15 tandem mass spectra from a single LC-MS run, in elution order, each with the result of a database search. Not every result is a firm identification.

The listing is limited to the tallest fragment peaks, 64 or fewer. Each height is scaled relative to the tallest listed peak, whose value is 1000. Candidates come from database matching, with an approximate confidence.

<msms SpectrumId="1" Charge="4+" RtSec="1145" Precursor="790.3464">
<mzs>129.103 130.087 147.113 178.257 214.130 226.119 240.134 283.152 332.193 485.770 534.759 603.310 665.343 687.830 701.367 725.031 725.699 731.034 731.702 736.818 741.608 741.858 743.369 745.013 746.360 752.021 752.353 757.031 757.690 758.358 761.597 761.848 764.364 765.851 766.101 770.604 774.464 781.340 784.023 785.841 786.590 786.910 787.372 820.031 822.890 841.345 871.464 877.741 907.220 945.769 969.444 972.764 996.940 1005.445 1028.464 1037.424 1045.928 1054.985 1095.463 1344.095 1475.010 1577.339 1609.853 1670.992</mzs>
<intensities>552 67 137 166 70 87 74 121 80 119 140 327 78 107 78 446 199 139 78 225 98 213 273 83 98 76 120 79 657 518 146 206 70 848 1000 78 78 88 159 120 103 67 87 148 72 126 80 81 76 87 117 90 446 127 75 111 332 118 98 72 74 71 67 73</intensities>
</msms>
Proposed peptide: RGS(ph)QNSSEHRPPASSTSEDVKAS(ph)PSSANK
Est. probability: 0.30
Also possible: RGSQNSSEHRPPASS(ph)TSEDVKAS(ph)PSSANK (0.20); RGSQNSSEHRPPASSTS(ph)EDVKAS(ph)PSSANK (0.20); RGSQNSSEHRPPASST(ph)SEDVKAS(ph)PSSANK (0.10); something unlisted (0.20)
Peak identities for the first candidate: 129.103 = y1-H2O | 130.087 = y1-NH3 | 147.113 = y1 | 214.130 = b2 | 283.152 = b3-H3PO4 | 332.193 = y3 | 485.770 = y10-H3PO4 2+ | 534.759 = y10 2+ | 603.310 = y6 | 743.369 = y8-H3PO4 | 745.013 = y21 3+ | 765.851 = p-H3PO4 4+ | 766.101 = p-H3PO4 4+ M+1 | 785.841 = p-H2O 4+ | 841.345 = y8 | 871.464 = y9-H3PO4 | 969.444 = y9 | 996.940 = b19-H3PO4 2+ | 1037.424 = b19-NH3 2+ | 1045.928 = b19 2+ | 1095.463 = b20 2+

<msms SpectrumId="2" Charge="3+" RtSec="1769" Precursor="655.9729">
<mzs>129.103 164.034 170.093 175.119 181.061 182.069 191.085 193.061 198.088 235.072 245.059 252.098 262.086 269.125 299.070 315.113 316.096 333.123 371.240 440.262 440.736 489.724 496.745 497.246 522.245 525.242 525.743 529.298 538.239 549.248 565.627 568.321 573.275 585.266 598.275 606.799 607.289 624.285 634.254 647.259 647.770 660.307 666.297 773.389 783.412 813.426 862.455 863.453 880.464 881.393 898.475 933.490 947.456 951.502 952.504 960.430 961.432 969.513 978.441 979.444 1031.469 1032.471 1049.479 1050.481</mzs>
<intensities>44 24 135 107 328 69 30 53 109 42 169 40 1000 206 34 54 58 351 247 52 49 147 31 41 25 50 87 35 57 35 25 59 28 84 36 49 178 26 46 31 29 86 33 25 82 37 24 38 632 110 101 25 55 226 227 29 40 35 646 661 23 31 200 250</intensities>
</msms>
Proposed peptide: S(ph)SSPGKPQAVSSLSSSHSR
Est. probability: 0.40
Also possible: SSS(ph)PGKPQAVSSLSSSHSR (0.35); SS(ph)SPGKPQAVSSLSSSHSR (0.15)
Peak identities for the first candidate: 175.119 = y1 | 573.275 = y5 | 660.307 = y6 | 773.389 = y7 | 947.456 = y9

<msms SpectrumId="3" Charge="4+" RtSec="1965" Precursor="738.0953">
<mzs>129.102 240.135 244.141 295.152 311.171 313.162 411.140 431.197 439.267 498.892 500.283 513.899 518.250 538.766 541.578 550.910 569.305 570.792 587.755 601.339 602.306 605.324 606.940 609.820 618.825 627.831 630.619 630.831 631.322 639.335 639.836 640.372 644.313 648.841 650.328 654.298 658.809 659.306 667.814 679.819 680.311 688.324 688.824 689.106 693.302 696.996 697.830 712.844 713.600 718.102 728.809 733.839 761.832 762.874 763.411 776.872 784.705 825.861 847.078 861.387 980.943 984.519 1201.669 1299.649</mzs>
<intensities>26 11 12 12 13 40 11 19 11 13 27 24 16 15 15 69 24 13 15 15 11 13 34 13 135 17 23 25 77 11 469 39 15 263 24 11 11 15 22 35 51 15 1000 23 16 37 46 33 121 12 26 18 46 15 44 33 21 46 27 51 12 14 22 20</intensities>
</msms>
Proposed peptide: RSS(ph)PSNRPPDGPGHQPAAAKPPS(ph)PAQGK
Est. probability: 0.85
Also possible: something unlisted (0.15)
Peak identities: 129.102 = y1-H2O | 240.135 = internal-PAA | 244.141 = b2 | 311.171 = internal-PAAA | 313.162 = b3-H3PO4 | 411.140 = b3 | 431.197 = y8 2+ | 439.267 = internal-PAAAK | 500.283 = y5 | 538.766 = b10-H3PO4 2+ | 550.910 = b15 3+ | 569.305 = y6-H3PO4 | 587.755 = b10 2+ | 601.339 = y13-H3PO4 2+ | 606.940 = b17 3+ | 630.619 = b18 3+ | 644.313 = b13-H3PO4 2+ | 650.328 = y13 2+ | 654.298 = b19 3+ | 693.302 = b13 2+ | 696.996 = b20 3+ | 712.844 = b14-H3PO4 2+ | 713.600 = p-H3PO4 4+ | 733.839 = p-NH3 4+ | 761.832 = b14 2+ | 763.411 = y8-H3PO4 | 776.872 = b15-H3PO4 2+ | 825.861 = b15 2+ | 847.078 = y25 3+ | 861.387 = y8 | 980.943 = b19 2+ | 1201.669 = y13-H3PO4 | 1299.649 = y13

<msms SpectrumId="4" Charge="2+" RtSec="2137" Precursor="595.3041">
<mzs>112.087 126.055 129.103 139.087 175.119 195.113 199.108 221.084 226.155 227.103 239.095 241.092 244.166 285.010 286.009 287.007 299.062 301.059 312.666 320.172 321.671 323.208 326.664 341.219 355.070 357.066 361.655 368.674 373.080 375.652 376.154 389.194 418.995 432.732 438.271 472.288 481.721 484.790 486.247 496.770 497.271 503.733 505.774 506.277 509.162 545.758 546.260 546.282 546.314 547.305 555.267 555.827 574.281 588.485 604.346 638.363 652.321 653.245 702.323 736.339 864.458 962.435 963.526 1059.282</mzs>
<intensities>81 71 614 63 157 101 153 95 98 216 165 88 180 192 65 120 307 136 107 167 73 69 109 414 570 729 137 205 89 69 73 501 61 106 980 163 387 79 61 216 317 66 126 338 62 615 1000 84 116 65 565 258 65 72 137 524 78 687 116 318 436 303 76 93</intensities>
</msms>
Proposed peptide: KVPEPS(ph)PVTR
Est. probability: 0.99
Peak identities: 112.087 = immonium R-NH3 | 175.119 = y1 | 368.674 = y6 2+ | 432.732 = y8-H3PO4 2+ | 472.288 = y4 | 481.721 = y8 2+ | 546.314 = p-H3PO4 2+ | 638.363 = y6-H3PO4 | 736.339 = y6 | 864.458 = y8-H3PO4 | 962.435 = y8 | 963.526 = y9-H3PO4

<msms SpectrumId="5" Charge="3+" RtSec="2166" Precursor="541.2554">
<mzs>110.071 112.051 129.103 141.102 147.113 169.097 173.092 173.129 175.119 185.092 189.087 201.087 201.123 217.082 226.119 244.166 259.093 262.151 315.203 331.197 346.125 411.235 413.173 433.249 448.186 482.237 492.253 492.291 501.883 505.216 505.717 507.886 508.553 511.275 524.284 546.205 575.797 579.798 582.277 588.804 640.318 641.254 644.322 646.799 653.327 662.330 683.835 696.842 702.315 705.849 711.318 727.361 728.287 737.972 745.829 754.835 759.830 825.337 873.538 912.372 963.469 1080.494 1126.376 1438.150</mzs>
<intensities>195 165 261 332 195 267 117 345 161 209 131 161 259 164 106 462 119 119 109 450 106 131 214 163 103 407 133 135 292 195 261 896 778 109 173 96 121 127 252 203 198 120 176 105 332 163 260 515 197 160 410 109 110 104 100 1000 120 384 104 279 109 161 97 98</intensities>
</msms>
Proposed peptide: LSEEAEPRPTT(ph)PSK
Est. probability: 0.80
Also possible: LSEEAEPRPT(ph)TPSK (0.20)
Peak identities for the first candidate: 129.103 = y1-H2O | 147.113 = y1 | 173.129 = a2 | 201.123 = b2 | 331.197 = y3 | 346.125 = internal-SEE | 433.249 = y8-H3PO4 2+ | 482.237 = y8 2+ | 582.277 = y10 2+ | 646.799 = y11 2+ | 662.330 = y12-H3PO4 2+ | 702.315 = y12-H2O 2+ | 705.849 = y13-H3PO4 2+ | 711.318 = y12 2+ | 745.829 = y13-H2O 2+ | 754.835 = y13 2+ | 963.469 = y8

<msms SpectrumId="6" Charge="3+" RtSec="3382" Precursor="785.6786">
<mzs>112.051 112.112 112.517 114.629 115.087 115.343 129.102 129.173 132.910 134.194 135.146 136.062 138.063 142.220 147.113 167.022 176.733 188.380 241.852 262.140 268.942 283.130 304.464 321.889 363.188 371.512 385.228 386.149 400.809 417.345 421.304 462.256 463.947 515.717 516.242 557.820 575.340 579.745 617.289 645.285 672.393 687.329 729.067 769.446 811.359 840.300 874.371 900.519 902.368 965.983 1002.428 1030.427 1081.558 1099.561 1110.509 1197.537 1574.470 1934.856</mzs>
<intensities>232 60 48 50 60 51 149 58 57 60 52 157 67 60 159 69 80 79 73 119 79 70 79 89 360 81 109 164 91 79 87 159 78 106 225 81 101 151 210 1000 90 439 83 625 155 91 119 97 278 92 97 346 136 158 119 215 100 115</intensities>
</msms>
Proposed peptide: TREEEPC(cam)QQSSSS(ph)PPLVTDK
Est. probability: 0.60
Also possible: TREEEPC(cam)QQSSS(ph)SPPLVTDK (0.20); TREEEPC(cam)QQSS(ph)SSPPLVTDK (0.15)
Peak identities for the first candidate: 129.102 = y1-H2O | 147.113 = y1 | 262.140 = y2 | 363.188 = y3 | 385.228 = y7 2+ | 386.149 = internal-PC(cam)Q | 462.256 = y4 | 515.717 = b8 2+ | 516.242 = b4 | 575.340 = y5 | 579.745 = b9 2+ | 617.289 = a5 | 645.285 = b5 | 672.393 = y6 | 769.446 = y7 | 874.371 = a7 | 902.368 = b7 | 1002.428 = a8 | 1030.427 = b8 | 1099.561 = y11-H3PO4 | 1110.509 = y10 | 1197.537 = y11

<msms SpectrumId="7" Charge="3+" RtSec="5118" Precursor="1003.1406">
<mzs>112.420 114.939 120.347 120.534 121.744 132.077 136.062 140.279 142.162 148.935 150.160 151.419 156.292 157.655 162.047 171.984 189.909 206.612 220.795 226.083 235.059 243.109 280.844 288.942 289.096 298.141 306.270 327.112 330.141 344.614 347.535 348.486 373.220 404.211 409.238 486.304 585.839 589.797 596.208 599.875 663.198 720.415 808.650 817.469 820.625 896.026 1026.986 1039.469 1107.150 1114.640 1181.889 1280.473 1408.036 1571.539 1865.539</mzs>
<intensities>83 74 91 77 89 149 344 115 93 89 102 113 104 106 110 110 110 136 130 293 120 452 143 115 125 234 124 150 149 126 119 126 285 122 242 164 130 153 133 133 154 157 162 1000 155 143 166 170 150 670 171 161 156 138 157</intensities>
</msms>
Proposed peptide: NQSPAEAEKPAASTS(ph)PSC(cam)PSLPPHLPTR
Est. probability: 0.50
Also possible: NQSPAEAEKPAAS(ph)TSPSC(cam)PSLPPHLPTR (0.15); NQSPAEAEKPAASTSPS(ph)C(cam)PSLPPHLPTR (0.10); NQSPAEAEKPAAST(ph)SPSC(cam)PSLPPHLPTR (0.10)
Peak identities for the first candidate: 226.083 = b2-NH3 | 243.109 = b2 | 298.141 = internal-PAE | 330.141 = b3 | 373.220 = y3 | 409.238 = y7 2+ | 486.304 = y4 | 720.415 = y6 | 817.469 = y7 | 1026.986 = y19 2+ | 1114.640 = y10

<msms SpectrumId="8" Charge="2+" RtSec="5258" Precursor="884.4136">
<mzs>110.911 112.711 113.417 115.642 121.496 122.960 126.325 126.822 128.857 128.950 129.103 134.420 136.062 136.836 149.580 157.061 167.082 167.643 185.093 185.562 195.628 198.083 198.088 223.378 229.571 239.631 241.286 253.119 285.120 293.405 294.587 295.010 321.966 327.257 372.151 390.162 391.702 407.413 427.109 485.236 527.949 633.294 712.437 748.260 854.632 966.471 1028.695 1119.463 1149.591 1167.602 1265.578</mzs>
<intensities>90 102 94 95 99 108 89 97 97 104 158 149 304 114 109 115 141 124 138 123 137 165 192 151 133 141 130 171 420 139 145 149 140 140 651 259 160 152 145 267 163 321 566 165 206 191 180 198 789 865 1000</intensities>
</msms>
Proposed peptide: SSQSLPSDSS(ph)PQLQVK
Est. probability: 0.70
Also possible: SSQSLPSDS(ph)SPQLQVK (0.20)
Peak identities for the first candidate: 129.103 = y1-H2O | 157.061 = b2-H2O | 167.082 = internal-PS-H2O | 185.093 = internal-PS | 285.120 = b3-H2O | 372.151 = b4-H2O | 390.162 = b4 | 485.236 = b5-H2O | 633.294 = y11 2+ | 712.437 = y6 | 966.471 = y8 | 1167.602 = y11-H3PO4 | 1265.578 = y11

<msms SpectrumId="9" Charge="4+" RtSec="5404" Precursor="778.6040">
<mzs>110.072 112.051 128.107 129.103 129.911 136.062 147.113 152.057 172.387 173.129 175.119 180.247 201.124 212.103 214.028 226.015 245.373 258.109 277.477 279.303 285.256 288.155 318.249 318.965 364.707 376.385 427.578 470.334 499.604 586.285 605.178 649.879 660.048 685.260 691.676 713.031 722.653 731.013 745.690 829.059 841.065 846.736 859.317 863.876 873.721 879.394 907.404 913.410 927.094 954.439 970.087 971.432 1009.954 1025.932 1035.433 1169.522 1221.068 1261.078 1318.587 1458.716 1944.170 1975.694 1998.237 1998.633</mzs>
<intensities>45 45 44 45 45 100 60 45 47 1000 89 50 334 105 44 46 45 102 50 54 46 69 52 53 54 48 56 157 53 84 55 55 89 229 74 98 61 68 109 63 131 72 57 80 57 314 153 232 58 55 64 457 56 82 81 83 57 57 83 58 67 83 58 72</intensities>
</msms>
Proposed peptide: TVSSTPNSTAEEEAHDLTEHHNSS(ph)PLLK
Est. probability: 0.60
Also possible: TVSSTPNSTAEEEAHDLTEHHNS(ph)SPLLK (0.20); TVSSTPNSTAEEEAHDLT(ph)EHHNSSPLLK (0.10); something unlisted (0.10)
Peak identities for the first candidate: 110.072 = immonium H | 129.103 = y1-H2O | 147.113 = y1 | 173.129 = a2 | 201.124 = b2 | 288.155 = b3 | 470.334 = y4 | 722.653 = y18 3+ | 879.394 = y23 3+ | 954.439 = y16 2+ | 1009.954 = y17-H2O 2+ | 1169.522 = y20 2+ | 1221.068 = y22-H3PO4 2+ | 1318.587 = y23 2+

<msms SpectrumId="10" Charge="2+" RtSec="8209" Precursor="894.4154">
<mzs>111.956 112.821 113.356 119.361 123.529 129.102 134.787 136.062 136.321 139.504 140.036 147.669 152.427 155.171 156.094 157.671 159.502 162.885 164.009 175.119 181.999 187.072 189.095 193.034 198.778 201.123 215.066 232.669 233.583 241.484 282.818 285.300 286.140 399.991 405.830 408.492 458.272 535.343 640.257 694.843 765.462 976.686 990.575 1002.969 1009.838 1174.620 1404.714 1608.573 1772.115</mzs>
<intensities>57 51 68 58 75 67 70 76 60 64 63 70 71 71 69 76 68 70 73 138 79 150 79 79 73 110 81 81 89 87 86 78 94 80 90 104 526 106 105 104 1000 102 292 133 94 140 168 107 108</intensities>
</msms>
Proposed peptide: DAVTEDS(ph)PQPPLPSVR
Est. probability: 0.90
Peak identities: 175.119 = y1 | 187.072 = b2 | 201.123 = internal-VT | 286.140 = b3 | 458.272 = y4 | 765.462 = y7 | 990.575 = y9 | 1174.620 = y11-H3PO4 | 1404.714 = y13-H3PO4

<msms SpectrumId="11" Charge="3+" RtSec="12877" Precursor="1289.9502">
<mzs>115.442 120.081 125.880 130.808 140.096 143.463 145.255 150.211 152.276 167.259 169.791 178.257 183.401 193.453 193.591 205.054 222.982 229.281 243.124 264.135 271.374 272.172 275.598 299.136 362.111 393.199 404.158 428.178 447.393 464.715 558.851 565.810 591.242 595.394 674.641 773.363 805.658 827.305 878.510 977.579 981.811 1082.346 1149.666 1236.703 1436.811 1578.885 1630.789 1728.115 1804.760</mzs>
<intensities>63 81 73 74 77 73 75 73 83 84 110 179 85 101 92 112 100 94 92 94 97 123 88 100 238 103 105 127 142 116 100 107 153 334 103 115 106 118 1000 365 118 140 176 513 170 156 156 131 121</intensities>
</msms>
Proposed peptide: ETGGTYPPS(ph)PPPHSS(ph)PTPAATVAATVSTAVPGEPLLPR
Est. probability: 0.15
Also possible: ETGGTYPPS(ph)PPPHSSPT(ph)PAATVAATVSTAVPGEPLLPR (0.10); ETGGTYPPSPPPHSS(ph)PT(ph)PAATVAATVSTAVPGEPLLPR (0.05); something unlisted (0.70)
Peak identities for the first candidate: 272.172 = y2 | 362.111 = internal-PPS(ph) | 428.178 = b5-H2O | 591.242 = b6-H2O | 595.394 = y5 | 878.510 = y8 | 977.579 = y9 | 1149.666 = y11 | 1236.703 = y12 | 1436.811 = y14 | 1578.885 = y16

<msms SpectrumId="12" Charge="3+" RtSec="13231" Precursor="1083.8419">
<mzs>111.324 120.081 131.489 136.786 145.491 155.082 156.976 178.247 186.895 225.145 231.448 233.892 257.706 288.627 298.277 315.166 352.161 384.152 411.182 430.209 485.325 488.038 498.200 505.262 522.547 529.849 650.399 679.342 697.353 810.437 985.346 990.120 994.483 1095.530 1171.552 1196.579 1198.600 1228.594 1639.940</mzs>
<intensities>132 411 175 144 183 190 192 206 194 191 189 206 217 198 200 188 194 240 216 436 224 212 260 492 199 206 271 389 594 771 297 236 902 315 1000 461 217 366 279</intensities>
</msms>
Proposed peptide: LGGSAES(ph)LIPGFQPTQGDAFTTPSFSAGTAEK
Est. probability: 0.55
Also possible: something unlisted (0.45)
Peak identities: 120.081 = immonium F | 155.082 = internal-PG | 315.166 = b4 | 430.209 = internal-PGFQ | 505.262 = y5 | 697.353 = b8-H3PO4 | 810.437 = b9-H3PO4 | 994.483 = y10 | 1095.530 = y11 | 1171.552 = y23 2+ | 1196.579 = y12

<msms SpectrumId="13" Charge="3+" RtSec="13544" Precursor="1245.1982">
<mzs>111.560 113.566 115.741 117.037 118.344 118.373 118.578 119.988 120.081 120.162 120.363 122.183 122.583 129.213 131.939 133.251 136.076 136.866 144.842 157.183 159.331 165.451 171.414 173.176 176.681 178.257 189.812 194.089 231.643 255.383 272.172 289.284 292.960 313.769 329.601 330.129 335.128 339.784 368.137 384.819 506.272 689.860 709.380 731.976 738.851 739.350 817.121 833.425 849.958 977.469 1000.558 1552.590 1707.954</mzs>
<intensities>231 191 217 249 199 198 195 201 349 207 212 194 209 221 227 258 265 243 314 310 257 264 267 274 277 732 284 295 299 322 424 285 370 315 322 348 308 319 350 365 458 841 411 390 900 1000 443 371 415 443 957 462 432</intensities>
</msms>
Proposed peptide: AEEEEC(cam)ENDGVGGSLLC(cam)SYGTPPDS(ph)PGNLLSFPR
Est. probability: 0.60
Also possible: something unlisted (0.40)
Peak identities: 120.081 = immonium F | 136.076 = immonium Y | 272.172 = y2 | 330.129 = b3 | 506.272 = y4 | 689.860 = y13-H3PO4 2+ | 738.851 = y13 2+ | 739.350 = y13 2+ M+1 | 1000.558 = y9

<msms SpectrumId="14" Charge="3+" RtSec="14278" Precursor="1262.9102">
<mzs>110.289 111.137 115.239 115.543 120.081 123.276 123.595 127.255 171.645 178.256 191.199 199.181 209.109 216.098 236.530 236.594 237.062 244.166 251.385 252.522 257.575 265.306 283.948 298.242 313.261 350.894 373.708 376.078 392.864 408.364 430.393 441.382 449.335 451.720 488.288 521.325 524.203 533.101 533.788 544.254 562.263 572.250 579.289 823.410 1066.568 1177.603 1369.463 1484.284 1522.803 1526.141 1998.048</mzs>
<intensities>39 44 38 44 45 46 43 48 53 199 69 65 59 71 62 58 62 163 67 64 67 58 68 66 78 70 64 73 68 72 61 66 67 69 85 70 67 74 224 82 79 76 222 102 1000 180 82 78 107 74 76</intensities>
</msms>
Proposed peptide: SVNEDDNPPS(ph)PIGGDMMDSLISQLQPPQQQPFPK
Est. probability: 0.35
Also possible: S(ph)VNEDDNPPSPIGGDMMDSLISQLQPPQQQPFPK (0.15); SVNEDDNPPSPIGGDMMDS(ph)LISQLQPPQQQPFPK (0.10); something unlisted (0.40)
Peak identities for the first candidate: 120.081 = immonium F | 244.166 = y2 | 488.288 = y4 | 533.788 = y9 2+ | 572.250 = internal-PPS(ph)PI | 579.289 = internal-PPQQQ | 1066.568 = y9 | 1177.603 = y10-NH3 | 1522.803 = y13

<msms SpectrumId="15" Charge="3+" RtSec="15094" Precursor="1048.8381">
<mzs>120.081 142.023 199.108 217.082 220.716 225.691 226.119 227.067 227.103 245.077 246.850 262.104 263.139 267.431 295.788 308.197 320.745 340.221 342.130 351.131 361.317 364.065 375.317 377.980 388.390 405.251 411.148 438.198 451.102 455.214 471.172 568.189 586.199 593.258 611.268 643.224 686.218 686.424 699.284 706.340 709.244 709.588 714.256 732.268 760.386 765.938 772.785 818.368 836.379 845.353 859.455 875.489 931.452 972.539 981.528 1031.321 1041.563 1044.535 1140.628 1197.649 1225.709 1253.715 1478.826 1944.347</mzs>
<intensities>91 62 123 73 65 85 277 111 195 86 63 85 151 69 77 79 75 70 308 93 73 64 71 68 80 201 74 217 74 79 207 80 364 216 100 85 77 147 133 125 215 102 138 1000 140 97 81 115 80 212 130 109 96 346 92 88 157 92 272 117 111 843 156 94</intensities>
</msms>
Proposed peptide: APLPPPLPEEVIPQPDSS(ph)LEILPEDEDGA
Est. probability: 0.50
Also possible: APLPPPLPEEVIPQPDS(ph)SLEILPEDEDGA (0.40)
Peak identities for the first candidate: 262.104 = y3 | 308.197 = internal-PLP | 342.130 = internal-PED | 405.251 = internal-PLPP | 438.198 = internal-PQPD | 455.214 = internal-PEEV | 471.172 = internal-PEDE | 586.199 = internal-PEDED | 643.224 = internal-PEDEDG | 686.424 = b7 | 709.244 = internal-PDSS(ph)LE | 714.256 = y7-H2O | 732.268 = y7 | 845.353 = y8 | 1041.563 = b10 | 1140.628 = b11 | 1253.715 = b12 | 1478.826 = b14

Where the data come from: Sample from Mus musculus. The sample was digested using trypsin. Instrument for these spectra: LTQ Orbitrap Elite.